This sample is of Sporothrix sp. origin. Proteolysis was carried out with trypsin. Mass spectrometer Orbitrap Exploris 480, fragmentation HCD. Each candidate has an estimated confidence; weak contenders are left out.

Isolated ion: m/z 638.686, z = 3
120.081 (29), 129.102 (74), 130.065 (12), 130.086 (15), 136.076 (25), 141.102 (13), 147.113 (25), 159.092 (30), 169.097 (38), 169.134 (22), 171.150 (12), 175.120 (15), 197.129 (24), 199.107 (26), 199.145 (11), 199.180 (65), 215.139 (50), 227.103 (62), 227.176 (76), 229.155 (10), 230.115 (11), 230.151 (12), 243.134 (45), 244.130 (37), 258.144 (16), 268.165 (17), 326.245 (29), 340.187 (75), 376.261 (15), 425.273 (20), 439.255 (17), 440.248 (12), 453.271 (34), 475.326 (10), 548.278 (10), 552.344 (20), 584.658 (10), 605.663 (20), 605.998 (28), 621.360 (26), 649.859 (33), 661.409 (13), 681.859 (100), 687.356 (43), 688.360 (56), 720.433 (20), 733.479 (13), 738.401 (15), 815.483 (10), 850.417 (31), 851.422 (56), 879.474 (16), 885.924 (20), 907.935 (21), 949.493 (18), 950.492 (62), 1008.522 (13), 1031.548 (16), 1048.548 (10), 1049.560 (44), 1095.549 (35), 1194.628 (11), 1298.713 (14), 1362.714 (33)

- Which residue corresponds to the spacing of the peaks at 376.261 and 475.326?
  The interval measures 99.065 and matches valine (V), residue mass 99.068.

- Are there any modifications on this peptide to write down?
  Yes. To report: oxidation on M12.

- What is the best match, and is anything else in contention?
  VPELIPAVSEAM(ox)WVTKK [99%]

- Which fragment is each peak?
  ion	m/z
y12++	681.859
internal PEL	340.187
y1-H2O	129.102
y9	1095.549
internal PELI	453.271
y12-CH4SO++	649.859
y12	1362.714
imm. W	159.092
y16+++ 13C	605.998
internal PELIPA	621.360
y1	147.113
b2	197.129
a2	169.134
y16+++	605.663
b5	552.344
b7	720.433
internal PAV	268.165
b4	439.255
internal AVS	258.144
y7	879.474
y13++	738.401
y3	376.261
y1-NH3	130.086
y12-CH4SO	1298.713
y5	661.409
y8	1008.522
y7++	440.248
y10	1194.628
y9++	548.278
y7-CH4SO	815.483
y4	475.326